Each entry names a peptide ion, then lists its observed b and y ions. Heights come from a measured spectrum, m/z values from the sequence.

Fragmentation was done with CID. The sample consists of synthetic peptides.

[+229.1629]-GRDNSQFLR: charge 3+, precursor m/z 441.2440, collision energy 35
175.1190 33 y1
222.1500 7 b2^2
279.6635 31 b3^2
287.1917 4 b1
288.2030 17 y2
325.6847 2 y5^2
336.6850 10 b4^2
380.2010 9 b5^2
382.7061 4 y6^2
444.2303 15 b6^2
517.7645 100 b7^2
558.3197 5 b3
563.3300 14 y4
574.3065 61 b8^2
650.3621 11 y5
764.4050 14 y6
879.4319 3 y7
887.4532 2 b6
1034.5217 3 b7
1035.5330 1 y8

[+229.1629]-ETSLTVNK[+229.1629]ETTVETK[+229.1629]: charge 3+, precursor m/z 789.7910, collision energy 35
239.1653 1 y2^2
303.6866 1 y3^2
359.2128 12 b1
376.2757 23 y1
460.2605 4 b2
477.3234 14 y2
518.7898 1 y7^2
547.2925 6 b3
606.3660 17 y3
660.3766 10 b4
666.4004 8 b8^2
697.4188 6 y8^2
705.4344 12 y4
730.9217 21 b9^2
754.4402 19 y9^2
761.4243 21 b5
781.4455 100 b10^2
803.9744 4 y10^2
806.4821 9 y5
831.9694 10 b11^2
854.4983 12 y11^2
860.4927 7 b6
881.5035 13 b12^2
907.5298 19 y6
911.0403 5 y12^2
946.0248 37 b13^2
954.5563 5 y13^2
974.5356 7 b7
996.5487 9 b14^2
1005.0801 27 y14^2
1036.5724 5 y7
1331.7935 3 b8
1393.8303 1 y8
1507.8732 2 y9

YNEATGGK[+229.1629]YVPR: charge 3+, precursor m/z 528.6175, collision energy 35
175.1190 2 y1
272.1717 24 y2
278.1135 18 b2
371.2401 5 y3
407.1561 10 b3
446.2843 2 y5^2
474.7950 9 y6^2
478.1932 9 b4
503.3058 55 y7^2
534.3035 6 y4
553.8296 75 y8^2
579.2409 3 b5
589.3481 68 y9^2
607.3062 5 b9^2
636.2624 2 b6
653.8694 100 y10^2
656.8404 28 b10^2
693.2839 2 b7
710.8909 16 y11^2

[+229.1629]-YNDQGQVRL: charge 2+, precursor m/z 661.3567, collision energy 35
387.2714 1 y3
393.2336 4 b1
507.2765 4 b2
572.3515 3 y5
595.8094 26 b8^2
622.3034 100 b3
700.4100 79 y6
750.3620 7 b4
807.3834 3 b5
815.4370 3 y7
929.4799 7 y8
935.4420 10 b6
1034.5105 5 b7

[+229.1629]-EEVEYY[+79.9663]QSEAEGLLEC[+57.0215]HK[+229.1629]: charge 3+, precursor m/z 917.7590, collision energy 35
337.1863 12 y3^2
359.2128 11 b1
376.2757 89 y1
401.7076 4 y4^2
458.2496 34 y5^2
488.2554 32 b2
513.3347 58 y2
514.7916 32 y6^2
543.3024 58 y7^2
587.3238 33 b3
607.8237 9 y8^2
643.3422 37 y9^2
673.3653 85 y3
707.8635 17 y10^2
716.3664 63 b4
751.3795 16 y11^2
802.4079 100 y4
815.4088 27 y12^2
879.4297 95 b5
936.9236 6 y13^2
1018.4553 3 y14^2
1028.5760 11 y6
1082.9766 8 y15^2
1085.5975 30 y7
1122.4594 31 b6
1132.5109 24 y16^2
1188.5006 24 b17^2
1197.0321 10 y17^2
1214.6400 23 y8
1250.5179 39 b7
1285.6772 15 y9
1337.5500 4 b8
1414.7197 3 y10
1466.5925 21 b9
1501.7518 2 y11
1537.6298 14 b10
1666.6722 16 b11
1723.6937 6 b12
1836.7778 2 b13
1949.8619 3 b14

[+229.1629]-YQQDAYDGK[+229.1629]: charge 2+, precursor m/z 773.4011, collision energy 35
376.2757 2 y1
391.7159 1 y5^2
393.2336 5 b1
433.2972 61 y2
513.2587 1 y7^2
521.2921 7 b2
548.3242 7 y3
577.2880 1 y8^2
649.3507 9 b3
711.3875 7 y4
764.3776 100 b4
782.4246 24 y5
835.4147 7 b5
897.4515 7 y6
998.4781 6 b6
1025.5101 4 y7
1113.5050 57 b7
1153.5687 6 y8
1170.5265 2 b8

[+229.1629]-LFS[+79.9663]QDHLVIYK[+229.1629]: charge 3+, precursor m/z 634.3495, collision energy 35
343.2543 2 b1
376.2757 23 y1
490.3227 3 b2
501.3209 7 y6^2
519.2364 42 b6^2
539.3391 63 y2
575.7784 100 b7^2
622.8636 4 y8^2
625.3126 21 b8^2
652.4232 67 y3
657.3210 2 b3
681.8547 41 b9^2
706.3629 1 y9^2
751.4915 59 y4
763.3863 9 b10^2
779.8970 2 y10^2
785.3796 2 b4
864.5756 12 y5
900.4066 5 b5
1037.4655 3 b6

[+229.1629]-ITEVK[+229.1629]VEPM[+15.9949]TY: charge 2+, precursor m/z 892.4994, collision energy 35
283.1288 1 y2
343.2543 7 b1
444.3019 3 b2
515.3391 13 b5^2
527.2170 21 y4
556.7966 1 y7^2
564.8733 15 b6^2
573.3445 15 b3
629.3946 100 b7^2
656.2596 1 y5
672.4130 9 b4
677.9210 11 b8^2
751.4387 19 b9^2
801.9625 24 b10^2
1029.6709 13 b5
1112.5859 7 y7
1128.7393 18 b6
1211.6543 6 y8
1257.7819 81 b7
1340.6969 2 y9
1441.7446 10 y10

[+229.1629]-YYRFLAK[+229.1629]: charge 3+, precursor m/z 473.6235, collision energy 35
224.1601 2 y2^2
280.7021 1 y3^2
356.7026 67 b3^2
376.2757 51 y1
393.2336 12 b1
430.2368 14 b4^2
432.2869 5 y5^2
447.3128 100 y2
486.7789 5 b5^2
513.8185 12 y6^2
522.2974 10 b6^2
556.2969 17 b2
560.3969 30 y3
707.4653 35 y4
859.4664 1 b4

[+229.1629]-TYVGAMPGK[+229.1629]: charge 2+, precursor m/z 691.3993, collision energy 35
331.2179 12 b1
376.2757 15 y1
433.2972 3 y2
494.2812 29 b2
530.3500 100 y3
593.3496 36 b3
650.3711 21 b4
661.3904 26 y4
721.4082 43 b5
732.4276 10 y5
789.4490 56 y6
852.4487 65 b6
888.5175 23 y7
1006.5229 3 b8
1051.5808 19 y8

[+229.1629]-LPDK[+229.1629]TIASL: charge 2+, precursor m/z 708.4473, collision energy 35
343.2543 50 b1
440.3070 1 b2
456.7996 9 b4^2
507.3234 23 b5^2
537.3239 10 y8^2
555.3340 73 b3
563.8654 65 b6^2
599.3840 95 b7^2
642.9000 63 b8^2
861.5607 61 y6
912.5919 1 b4
976.5876 1 y7
1013.6395 1 b5
1073.6404 100 y8
1126.7236 2 b6